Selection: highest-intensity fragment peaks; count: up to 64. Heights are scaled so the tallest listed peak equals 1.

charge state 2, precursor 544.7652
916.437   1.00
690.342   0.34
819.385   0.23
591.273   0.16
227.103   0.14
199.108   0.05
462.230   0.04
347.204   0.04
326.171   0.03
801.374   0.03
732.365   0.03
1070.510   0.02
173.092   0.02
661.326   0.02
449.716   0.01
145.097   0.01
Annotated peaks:
m/z 347.20: y3
m/z 462.23: y4
m/z 591.27: y5
m/z 690.34: y6
m/z 819.39: y7
m/z 916.44: y8
m/z 173.09: b2
m/z 801.37: y7-H2O
m/z 449.72: y8-H2O++
m/z 145.10: a2
m/z 199.11: internal TP
m/z 227.10: internal PE
m/z 326.17: internal PEV
Call: ATPEVEDATR
Estimated probability: 99%
Modifications: none
Theoretical neutral mass: 1087.5146 Da
Error: +1.2 ppm
Intensity explained: 97%
Bonds covered: 6 of 9
Measured neutral mass: 1087.516 Da
Order taken from the database: A1-T2, A8-R10

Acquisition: Material from Arabidopsis thaliana was analysed. Soluble leaf proteins immunoprecipitated with anti-YFP µMACS beads; TCA precipitation, microwave trypsin digestion, optional Phoenix cleanup; nanoAcquity C18 90-min gradient, Q Exactive DDA top12 HCD; MaxQuant. Sample conditions: strain: Col-0; extract: anti-YFP co-immunoprecipitate. Enzyme: trypsin. Acquisition was done on Q Exactive. The software merged each recognised isotope cluster into one peak at charge 1.